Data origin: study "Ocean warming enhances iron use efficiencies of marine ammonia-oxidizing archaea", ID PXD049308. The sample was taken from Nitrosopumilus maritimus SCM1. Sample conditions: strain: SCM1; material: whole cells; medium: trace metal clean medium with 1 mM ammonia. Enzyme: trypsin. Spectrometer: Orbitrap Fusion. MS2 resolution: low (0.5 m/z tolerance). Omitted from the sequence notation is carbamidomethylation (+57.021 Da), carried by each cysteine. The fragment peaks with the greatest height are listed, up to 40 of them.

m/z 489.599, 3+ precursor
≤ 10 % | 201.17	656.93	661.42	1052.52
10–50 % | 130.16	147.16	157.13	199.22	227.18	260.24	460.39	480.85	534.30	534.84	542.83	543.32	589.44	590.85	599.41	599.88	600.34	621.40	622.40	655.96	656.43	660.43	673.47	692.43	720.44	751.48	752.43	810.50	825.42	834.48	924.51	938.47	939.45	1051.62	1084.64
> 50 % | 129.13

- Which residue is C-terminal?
  Lysine, written K.

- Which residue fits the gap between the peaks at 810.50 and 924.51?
  Measured gap 114.01 versus residue mass 114.04: a match to asparagine (N).

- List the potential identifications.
  1. GVILCNHNEGILK - confident

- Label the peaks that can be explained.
  m/z 129.13: a2 or y1-H2O
m/z 599.41: y10²⁺
m/z 147.16: y1
m/z 655.96: y11²⁺
m/z 260.24: y2
m/z 542.83: y9²⁺
m/z 543.32: b5
m/z 157.13: b2
m/z 810.50: y7
m/z 1084.64: y9
m/z 924.51: y8
m/z 673.47: y6

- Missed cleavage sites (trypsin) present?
  No, none.

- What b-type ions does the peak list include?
  b2 and b5.

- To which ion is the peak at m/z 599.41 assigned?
  m/z 599.41 is y10²⁺: the last 10 residues (LCNHNEGILK), charge 2+.